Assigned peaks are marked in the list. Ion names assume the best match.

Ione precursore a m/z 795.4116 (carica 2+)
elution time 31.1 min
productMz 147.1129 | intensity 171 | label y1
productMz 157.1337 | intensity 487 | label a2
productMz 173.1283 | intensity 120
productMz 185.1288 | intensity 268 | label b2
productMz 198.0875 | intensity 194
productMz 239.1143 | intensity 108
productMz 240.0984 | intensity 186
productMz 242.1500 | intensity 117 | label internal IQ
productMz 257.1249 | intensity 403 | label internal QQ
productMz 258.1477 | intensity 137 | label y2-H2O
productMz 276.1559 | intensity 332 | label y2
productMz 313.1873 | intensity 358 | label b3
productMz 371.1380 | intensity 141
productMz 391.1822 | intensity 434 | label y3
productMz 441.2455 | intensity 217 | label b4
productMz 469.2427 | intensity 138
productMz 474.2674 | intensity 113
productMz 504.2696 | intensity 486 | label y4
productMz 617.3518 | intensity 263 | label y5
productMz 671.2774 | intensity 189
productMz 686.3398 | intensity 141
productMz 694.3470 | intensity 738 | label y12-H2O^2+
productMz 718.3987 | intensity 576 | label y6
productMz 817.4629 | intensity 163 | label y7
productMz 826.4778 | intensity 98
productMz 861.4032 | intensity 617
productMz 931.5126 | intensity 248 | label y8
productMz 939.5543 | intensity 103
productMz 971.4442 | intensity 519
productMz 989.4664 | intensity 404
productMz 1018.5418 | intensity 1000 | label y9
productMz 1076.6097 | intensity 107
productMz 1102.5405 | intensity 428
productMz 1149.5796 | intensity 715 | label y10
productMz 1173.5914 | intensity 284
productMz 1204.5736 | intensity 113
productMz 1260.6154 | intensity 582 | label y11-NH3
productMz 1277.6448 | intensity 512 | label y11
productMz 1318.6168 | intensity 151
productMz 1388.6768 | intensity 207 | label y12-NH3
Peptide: AIQQMSNVTIIDEK
Confidence: firm
Next best: none
Modifications: none
Formula: C67H116N18O24S
Calculated monoisotopic mass: 1588.8131 Da
Mass error: -2.8 ppm
Intensity explained: 67%
Measured neutral mass: 1588.809 Da
Order not fixed by the main ion series: A1-I2
Apparently also in the isolation window: GSALSALQGTNDEIGR/2 at m/z 794.90, with y4 (474.2674), y8 (861.4032), y9 (989.4664), y11 (1173.5914)

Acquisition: The sample material stems from Arabidopsis thaliana. Recorded for this sample: strain: PSB-D; material: cell suspension culture. Proteins were digested with trypsin. Run on Q Exactive.